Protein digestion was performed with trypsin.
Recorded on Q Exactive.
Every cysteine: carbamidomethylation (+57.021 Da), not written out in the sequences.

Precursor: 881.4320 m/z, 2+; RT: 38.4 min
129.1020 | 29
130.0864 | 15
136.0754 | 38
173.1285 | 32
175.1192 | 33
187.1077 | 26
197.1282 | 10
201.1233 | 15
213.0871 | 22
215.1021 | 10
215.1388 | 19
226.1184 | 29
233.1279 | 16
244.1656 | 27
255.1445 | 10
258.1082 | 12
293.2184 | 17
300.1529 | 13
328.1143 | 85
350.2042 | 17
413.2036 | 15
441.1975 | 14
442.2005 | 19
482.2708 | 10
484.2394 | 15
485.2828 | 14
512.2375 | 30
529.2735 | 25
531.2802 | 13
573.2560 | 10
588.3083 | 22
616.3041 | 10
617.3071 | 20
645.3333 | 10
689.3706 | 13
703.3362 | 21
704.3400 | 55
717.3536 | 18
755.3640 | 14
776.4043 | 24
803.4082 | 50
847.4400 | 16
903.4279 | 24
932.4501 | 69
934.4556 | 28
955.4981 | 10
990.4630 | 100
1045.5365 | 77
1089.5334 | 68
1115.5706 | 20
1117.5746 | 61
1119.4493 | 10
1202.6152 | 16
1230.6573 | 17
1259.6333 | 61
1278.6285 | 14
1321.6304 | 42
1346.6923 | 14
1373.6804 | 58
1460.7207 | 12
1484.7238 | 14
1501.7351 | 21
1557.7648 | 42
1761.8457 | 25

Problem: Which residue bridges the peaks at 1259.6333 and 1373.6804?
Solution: The peaks are 114.0471 apart, matching asparagine (N) with residue mass 114.0429.

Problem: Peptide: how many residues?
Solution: Its length is 16 residues.

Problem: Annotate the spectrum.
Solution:
* 175.12 = y(1) +R
* 588.31 = y(6)
* 717.35 = y(7) +E
* 903.43 = y(8) +W
* 990.46 = y(9) +S
* 1089.53 = y(10) +V
* 1202.62 = y(11) +L
* 1259.63 = y(12) +G
* 1373.68 = y(13) +N
* 1501.74 = y(14) +Q
* 255.14 = y(2)-NH3
* 1484.72 = y(14)-NH3
* 755.36 = b(7)-NH3
* 233.13 = a(2)
* 1761.85 = p
* 136.08 = immonium Y

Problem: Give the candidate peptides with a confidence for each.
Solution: {"YPQNGLVSWEASASPR": 0.99}

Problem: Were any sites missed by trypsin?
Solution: No.

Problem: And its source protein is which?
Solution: Uncharacterized protein (LOC112288657, A0A2K1JV93, Physcomitrium patens), residues 70 to 85.

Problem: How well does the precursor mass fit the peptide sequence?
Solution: Theory gives m/z 881.4314; the error is then +0.7 ppm.

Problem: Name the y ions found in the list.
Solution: y1, y6, y7, y8, y9, y10, y11, y12, y13 and y14.